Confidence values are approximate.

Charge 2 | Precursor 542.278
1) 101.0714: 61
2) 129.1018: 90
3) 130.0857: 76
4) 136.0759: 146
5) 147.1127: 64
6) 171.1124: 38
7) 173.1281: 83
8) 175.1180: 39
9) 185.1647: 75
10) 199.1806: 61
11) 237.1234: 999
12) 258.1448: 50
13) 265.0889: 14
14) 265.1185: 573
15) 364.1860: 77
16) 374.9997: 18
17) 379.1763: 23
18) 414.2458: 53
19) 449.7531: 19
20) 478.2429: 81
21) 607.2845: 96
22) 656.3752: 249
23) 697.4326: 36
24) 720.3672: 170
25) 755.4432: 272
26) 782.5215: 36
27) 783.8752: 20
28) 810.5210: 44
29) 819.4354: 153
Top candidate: TYVIEVM[+15.9949]GR (confidence 0.99)
PTMs: oxidation on M7
Elemental formula: C47H78N12O15S
Intensity explained: 79%
Cleavages seen: 6 of 8
Species: Bacillus subtilis
Peak identities: imm Y at 136.08 | y1 at 175.12 | a2 at 237.12 | b2 at 265.12 | b3 at 364.19 | y3 at 379.18 | y4-64 at 414.25 | y4 at 478.24 | y5 at 607.28 | y6-64 at 656.38 | y6 at 720.37 | y7-64 at 755.44 | y7 at 819.44

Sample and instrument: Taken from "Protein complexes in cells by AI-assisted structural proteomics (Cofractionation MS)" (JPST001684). organism=Bacillus subtilis subsp. subtilis str. 168. Experimental condition: strain: 168. Protein digestion was performed with trypsin. Data acquired on Q Exactive.